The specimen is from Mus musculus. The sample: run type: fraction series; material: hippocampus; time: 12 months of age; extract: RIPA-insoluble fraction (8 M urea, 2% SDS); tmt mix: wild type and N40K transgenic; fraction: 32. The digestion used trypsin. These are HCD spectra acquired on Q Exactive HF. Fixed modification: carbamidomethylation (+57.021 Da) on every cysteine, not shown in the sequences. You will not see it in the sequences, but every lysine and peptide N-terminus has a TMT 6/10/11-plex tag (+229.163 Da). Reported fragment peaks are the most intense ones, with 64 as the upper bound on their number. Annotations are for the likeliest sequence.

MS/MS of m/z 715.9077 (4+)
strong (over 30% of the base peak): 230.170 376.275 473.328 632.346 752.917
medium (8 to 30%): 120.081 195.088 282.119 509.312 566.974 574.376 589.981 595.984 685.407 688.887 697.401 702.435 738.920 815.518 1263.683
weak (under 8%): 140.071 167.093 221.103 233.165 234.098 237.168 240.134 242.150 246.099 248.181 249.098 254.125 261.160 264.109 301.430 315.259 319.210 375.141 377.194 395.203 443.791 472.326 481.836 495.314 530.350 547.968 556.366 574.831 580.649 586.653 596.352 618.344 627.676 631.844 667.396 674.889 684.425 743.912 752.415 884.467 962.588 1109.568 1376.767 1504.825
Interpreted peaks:
| m/z | ion |
|---|---|
| 120.08 | immonium F |
| 167.09 | int(HG-CO) |
| 195.09 | int(HG) |
| 230.17 | intact tag |
| 233.17 | int(LF-CO) |
| 237.17 | y_2++ |
| 242.15 | int(LQ) |
| 261.16 | int(LF) |
| 264.11 | int(HGS-H2O) |
| 282.12 | int(HGS) |
| 315.26 | a_1 |
| 376.28 | y_1 |
| 395.20 | int(HGSL) |
| 443.79 | b_4++ |
| 473.33 | y_2 |
| 509.31 | b_5++ |
| 547.97 | b_10+++ |
| 556.37 | y_3-H2O |
| 566.97 | b_11+++ |
| 574.38 | y_3 |
| 574.83 | b_6++ |
| 595.98 | b_12+++ |
| 632.35 | b_7++ |
| 684.43 | y_4-H2O |
| 685.41 | y_4-NH3 |
| 688.89 | b_8++ |
| 702.44 | y_4 |
| 743.91 | b_9-H2O++ |
| 752.92 | b_9++ |
| 815.52 | y_5 |
| 884.47 | b_12-H2O++ |
| 962.59 | y_6 |
| 1263.68 | b_7 |
| 1376.77 | b_8 |
| 1504.83 | b_9 |
Likeliest peptide: LKGEMMDLQHGSLFLQTPK
Posterior probability: 0.99
Formula: C120[13C]12H217N28[15N]3O34S2
Calculated mass: 2859.5959 Da
Explained intensity: 81%
Bond coverage: 15 of 18
Protein: L-lactate dehydrogenase B chain (Ldhb, P16125)
Location: 59-77
Organism: Mus musculus